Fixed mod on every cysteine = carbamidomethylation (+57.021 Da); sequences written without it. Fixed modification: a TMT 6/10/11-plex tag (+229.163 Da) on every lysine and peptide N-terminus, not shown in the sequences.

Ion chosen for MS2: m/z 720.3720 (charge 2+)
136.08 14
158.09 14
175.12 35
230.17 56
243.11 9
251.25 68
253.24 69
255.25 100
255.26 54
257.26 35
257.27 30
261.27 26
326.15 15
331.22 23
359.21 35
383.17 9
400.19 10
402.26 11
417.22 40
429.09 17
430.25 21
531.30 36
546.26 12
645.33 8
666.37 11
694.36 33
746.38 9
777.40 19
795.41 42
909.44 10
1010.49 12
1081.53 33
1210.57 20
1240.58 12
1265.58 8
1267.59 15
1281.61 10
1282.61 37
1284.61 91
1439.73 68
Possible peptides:
1) EATYTVEGGQR (0.99)
Formula: C58[13C]4H99N16[15N]O22 | Calculated mass: 1438.7255 Da | Matched intensity: 48% | Cleavages seen: 8 of 10 | Protein match: Prohibitin (A0A3Q2CXV3) | Location: 63-73 | Protein's organism: Cyprinodon variegatus
Ions assigned: [(136.08, "Y immonium"), (158.09, "y1-NH3"), (175.12, "y1"), (230.17, "tag ion"), (243.11, "internal GGQ"), (331.22, "a1"), (359.21, "b1"), (400.19, "y4-NH3"), (402.26, "a2"), (417.22, "y4"), (430.25, "b2"), (531.30, "b3"), (546.26, "y5"), (645.33, "y6"), (666.37, "a4"), (694.36, "b4"), (746.38, "y7"), (777.40, "b5-H2O"), (795.41, "b5"), (909.44, "y8"), (1010.49, "y9"), (1081.53, "y10"), (1439.73, "p")]

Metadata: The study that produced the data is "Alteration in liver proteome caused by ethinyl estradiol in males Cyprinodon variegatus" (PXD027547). Material from Cyprinodon variegatus was analysed. Peptides were generated by digestion with trypsin. Instrument: LTQ Orbitrap Elite.